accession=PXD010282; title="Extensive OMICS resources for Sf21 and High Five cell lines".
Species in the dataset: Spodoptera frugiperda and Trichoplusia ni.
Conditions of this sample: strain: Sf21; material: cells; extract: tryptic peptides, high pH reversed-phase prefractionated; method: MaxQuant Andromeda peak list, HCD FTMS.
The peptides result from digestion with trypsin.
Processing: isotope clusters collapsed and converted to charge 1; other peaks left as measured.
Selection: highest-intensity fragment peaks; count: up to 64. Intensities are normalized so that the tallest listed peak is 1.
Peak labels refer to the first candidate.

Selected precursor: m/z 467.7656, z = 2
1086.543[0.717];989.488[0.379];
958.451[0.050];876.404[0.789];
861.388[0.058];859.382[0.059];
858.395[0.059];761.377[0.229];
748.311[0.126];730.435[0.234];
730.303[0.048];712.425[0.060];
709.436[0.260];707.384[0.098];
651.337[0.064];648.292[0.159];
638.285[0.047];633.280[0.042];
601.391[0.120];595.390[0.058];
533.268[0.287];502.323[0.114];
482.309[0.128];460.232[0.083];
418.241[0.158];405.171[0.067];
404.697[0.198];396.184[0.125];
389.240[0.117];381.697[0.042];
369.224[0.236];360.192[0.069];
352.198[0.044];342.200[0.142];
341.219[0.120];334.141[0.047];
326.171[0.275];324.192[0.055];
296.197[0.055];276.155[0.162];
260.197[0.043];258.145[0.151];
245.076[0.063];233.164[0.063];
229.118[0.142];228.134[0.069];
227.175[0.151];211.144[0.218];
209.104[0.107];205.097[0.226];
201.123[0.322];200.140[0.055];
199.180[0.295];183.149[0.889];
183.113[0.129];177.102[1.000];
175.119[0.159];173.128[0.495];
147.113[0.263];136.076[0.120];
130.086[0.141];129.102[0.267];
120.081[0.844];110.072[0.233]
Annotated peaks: a2 = 177.102, Imm-F = 120.081, y1-H2O = 129.102, y1 = 147.113, y6 = 730.435, b2 = 205.097, y2 = 276.155, y2-H2O = 258.145, internal-EVL = 342.200, y1-NH3 = 130.086, y5 = 601.391, y3 = 389.240, y4 = 502.323, y6-H2O = 712.425, internal-EVL-H2O = 324.192, b3 = 334.141
Suggested sequence: GFEVLIEK
Assignment confidence: almost certain, 99%
Modified residues: none; Monoisotopic mass: 933.5171 Da; Explained intensity: 31%; Bond coverage: 6 of 7; Precursor neutral mass: 933.517 Da